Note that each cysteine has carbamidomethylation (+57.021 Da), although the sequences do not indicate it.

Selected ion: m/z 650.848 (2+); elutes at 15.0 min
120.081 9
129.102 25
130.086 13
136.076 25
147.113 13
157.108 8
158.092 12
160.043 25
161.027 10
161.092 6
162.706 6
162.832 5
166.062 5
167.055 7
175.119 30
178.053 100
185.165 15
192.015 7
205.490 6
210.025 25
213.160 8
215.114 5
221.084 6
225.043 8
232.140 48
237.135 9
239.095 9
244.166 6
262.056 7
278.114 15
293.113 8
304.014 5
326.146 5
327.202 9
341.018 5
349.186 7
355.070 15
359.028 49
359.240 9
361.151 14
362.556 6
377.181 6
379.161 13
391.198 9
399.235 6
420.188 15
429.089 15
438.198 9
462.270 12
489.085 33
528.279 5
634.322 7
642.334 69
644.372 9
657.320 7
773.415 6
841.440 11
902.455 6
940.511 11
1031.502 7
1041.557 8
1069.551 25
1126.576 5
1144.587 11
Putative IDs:
1) RLEEELAVEGR (99%)
Molecular formula: C54H93N17O20; Intensity explained: 32%; Observed mass: 1299.681 Da; Order taken from the database: L6-A7
Ions assigned:
parent-NH3(2+): 642.334
y2: 232.140
y1: 175.119
b9: 1069.551
y1-NH3: 158.092
b7: 841.440
y10: 1144.587
b8: 940.511
y6: 644.372
a9: 1041.557
y1-H2O: 157.108
b5: 657.320
y9: 1031.502
y7: 773.415
y8: 902.455
b3: 399.235
y2-NH3: 215.114
b4: 528.279
b10: 1126.576

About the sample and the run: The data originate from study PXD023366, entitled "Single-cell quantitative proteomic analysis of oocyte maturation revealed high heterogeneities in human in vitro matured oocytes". Taxonomy: Homo sapiens. The sample: material: oocyte (single cell); time: germinal vesicle stage; treatment: none (immature). Protease: trypsin. The mass spectrometer used was Q Exactive HF, with HCD as the fragmentation method.